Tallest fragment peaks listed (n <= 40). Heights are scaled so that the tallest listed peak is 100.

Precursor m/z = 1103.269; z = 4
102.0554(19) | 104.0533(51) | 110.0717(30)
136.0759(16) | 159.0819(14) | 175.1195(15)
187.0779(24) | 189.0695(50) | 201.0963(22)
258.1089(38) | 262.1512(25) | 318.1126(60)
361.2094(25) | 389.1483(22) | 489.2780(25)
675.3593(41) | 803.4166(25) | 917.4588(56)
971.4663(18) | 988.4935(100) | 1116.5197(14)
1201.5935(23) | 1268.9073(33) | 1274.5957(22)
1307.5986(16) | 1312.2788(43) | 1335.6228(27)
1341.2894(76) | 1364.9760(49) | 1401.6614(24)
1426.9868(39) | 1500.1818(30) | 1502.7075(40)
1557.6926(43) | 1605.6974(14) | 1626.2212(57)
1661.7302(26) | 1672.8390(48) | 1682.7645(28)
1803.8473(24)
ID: MGEASLQDTIIHDGLTDAFYQYHMGITAENVANQWQVSR (prob. 0.99)
Chemical formula: C192H289N53O63S2
Bonds covered: 24 of 38
Observed mass: 4409.047 Da
Order not fixed by the main ion series: Q7-I10, G14-Y20, Q21-H23, G25-I26, A28-E29, N30-V31
Assignments: 102.06 imm E, 104.05 imm M, 110.07 imm H, 136.08 imm Y, 175.12 y1, 189.07 b2, 262.15 y2, 318.11 b3, 361.21 y3, 389.15 b4, 489.28 y4, 675.36 y5, 803.42 y6, 917.46 y7, 971.47 y8-NH3, 988.49 y8, 1116.52 y19^2, 1201.59 y10, 1274.60 y33^3, 1312.28 y34^3, 1341.29 y35^3, 1364.98 y36^3, 1401.66 y12, 1426.99 y38^3, 1500.18 y26^2, 1502.71 y13, 1557.69 y27^2, 1626.22 y28^2, 1672.84 y15, 1682.76 y29^2, 1803.85 y16

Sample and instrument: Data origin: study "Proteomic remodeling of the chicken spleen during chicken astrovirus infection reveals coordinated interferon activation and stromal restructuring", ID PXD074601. The sample originates from Gallus gallus. Protease for the digest: trypsin. Measurements were performed with Q Exactive as the instrument.